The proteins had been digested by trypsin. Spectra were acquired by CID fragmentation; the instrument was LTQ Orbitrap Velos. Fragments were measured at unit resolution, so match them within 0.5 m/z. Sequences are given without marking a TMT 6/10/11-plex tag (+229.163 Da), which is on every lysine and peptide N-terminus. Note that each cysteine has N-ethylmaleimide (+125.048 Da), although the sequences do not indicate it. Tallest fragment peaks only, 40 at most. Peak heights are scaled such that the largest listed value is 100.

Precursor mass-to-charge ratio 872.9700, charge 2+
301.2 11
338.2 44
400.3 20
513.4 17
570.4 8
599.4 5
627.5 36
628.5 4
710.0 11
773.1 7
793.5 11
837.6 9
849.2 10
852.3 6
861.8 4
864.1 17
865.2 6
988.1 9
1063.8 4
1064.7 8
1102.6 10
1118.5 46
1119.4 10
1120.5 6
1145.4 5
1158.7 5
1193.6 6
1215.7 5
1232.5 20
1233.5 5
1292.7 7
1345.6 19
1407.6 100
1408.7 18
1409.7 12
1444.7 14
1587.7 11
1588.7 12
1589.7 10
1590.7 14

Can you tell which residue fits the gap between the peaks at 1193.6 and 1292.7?
The residue matching the gap of 99.1 is valine (V), residue mass 99.1.

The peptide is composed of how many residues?
A total of 12 residues.

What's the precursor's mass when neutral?
That works out to 1743.925 Da: (m/z − 1.00728) × 2.

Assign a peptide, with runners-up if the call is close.
AVLNPLCQVDYR (very strong, 99%)

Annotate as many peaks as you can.
338.2 is y2, 1118.5 is y8, 1232.5 is y9, 1345.6 is y10, 1444.7 is y11, 301.2 is b1, 400.3 is b2, 513.4 is b3, 627.5 is b4, 837.6 is b6, 1193.6 is b8, 1292.7 is b9, 1407.6 is b10, 1215.7 is y9-17, 599.4 is a4, 864.1 is p-18(2+), 628.5 is b4+i, 1119.4 is y8+i, 1233.5 is y9+i, 1408.7 is b10+i